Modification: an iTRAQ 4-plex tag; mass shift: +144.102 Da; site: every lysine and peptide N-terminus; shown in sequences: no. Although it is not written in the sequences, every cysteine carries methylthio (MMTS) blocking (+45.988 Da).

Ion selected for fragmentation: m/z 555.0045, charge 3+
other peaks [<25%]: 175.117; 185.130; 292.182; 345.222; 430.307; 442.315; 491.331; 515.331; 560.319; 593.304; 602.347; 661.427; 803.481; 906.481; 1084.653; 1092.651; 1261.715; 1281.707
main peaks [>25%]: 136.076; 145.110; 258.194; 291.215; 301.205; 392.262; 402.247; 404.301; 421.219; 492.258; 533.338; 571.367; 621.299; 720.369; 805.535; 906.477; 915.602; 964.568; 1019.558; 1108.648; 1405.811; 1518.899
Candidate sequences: {"IALETWKEIK": "secure"}
Modified residues: only the fixed ones; Calculated mass: 1662.0082 Da; Mass error: -9.9 ppm; Share of listed intensity explained: 34%; Bonds covered: 7 of 9; Residues whose order the peaks leave open: A2-L3, T5-W6
Fragment assignments:
| m/z | ion |
|---|---|
| 291.215 | y1 |
| 404.301 | y2 |
| 533.338 | y3 |
| 805.535 | y4 |
| 1092.651 | y6 |
| 1405.811 | y9 |
| 258.194 | b1 |
| 442.315 | b3 |
| 571.367 | b4 |
| 515.331 | y3-H2O |
| 602.347 | y7-H2O++ |
| 145.110 | tag ion |

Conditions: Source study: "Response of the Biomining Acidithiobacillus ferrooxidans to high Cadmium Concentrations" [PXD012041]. Sample origin: Acidithiobacillus ferrooxidans ATCC 53993. The study asks how the biomining acidophile Acidithiobacillus ferrooxidans ATCC 53993 copes with high cadmium concentrations. Cells grown without cadmium, cells adapted to 100 mM CdSO4 and cells given a 60 min shock in 75 mM CdSO4 were compared by iTRAQ 4-plex quantitative proteomics. The three labelled samples were pooled into one mix, which was injected three times as technical replicates. Experimental condition: strain: ATCC 53993; material: cells; itraq mix: control (114), adapted to 100 mM CdSO4 (115), 60 min shock in 75 mM CdSO4 (116). Digested with trypsin. Instrument for these spectra: TripleTOF 5600.